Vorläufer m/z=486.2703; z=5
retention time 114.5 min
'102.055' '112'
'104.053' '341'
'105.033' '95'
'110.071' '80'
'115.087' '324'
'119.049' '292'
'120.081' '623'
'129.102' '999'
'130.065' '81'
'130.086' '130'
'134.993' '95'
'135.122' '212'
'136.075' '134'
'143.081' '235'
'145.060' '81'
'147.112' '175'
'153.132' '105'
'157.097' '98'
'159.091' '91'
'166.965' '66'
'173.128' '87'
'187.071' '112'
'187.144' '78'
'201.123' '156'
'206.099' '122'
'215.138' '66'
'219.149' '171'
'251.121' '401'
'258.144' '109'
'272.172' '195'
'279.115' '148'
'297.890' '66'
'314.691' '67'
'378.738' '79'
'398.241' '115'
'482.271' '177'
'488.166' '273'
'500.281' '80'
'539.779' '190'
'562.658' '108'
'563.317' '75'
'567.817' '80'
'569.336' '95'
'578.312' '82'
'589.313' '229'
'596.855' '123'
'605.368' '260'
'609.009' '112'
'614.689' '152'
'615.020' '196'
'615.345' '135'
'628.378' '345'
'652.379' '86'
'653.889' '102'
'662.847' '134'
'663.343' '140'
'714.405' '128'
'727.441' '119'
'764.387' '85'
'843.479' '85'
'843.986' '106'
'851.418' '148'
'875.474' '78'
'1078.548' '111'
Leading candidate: AAGSGELGVTMKGPKGLEELVKQK
How sure: strong, 90%
Calculated mass: 2426.3203 Da
Organism: Homo sapiens
Precursor neutral mass: 2426.315 Da
Residues the ladder does not order: G3-S4, G5-E6, G8-V9, T10-M11, K12-Q23
Assigned peaks: y1-H2O (129.102), imm M (104.053), a2 (115.087), b2 (143.081), y17+++ isotope (615.020), y1 (147.112), y17+++ (614.689), y1-NH3 (130.086), y20+++ (714.405), y13++ (727.441), imm E (102.055), y2-NH3 (258.144), y15+++ (562.658), y15++ isotope (843.986), y18+++ (652.379), y15++ (843.479)

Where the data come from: The origin of the sample is Homo sapiens. Proteins were cut into peptides with trypsin. Note that fragmentation was by HCD.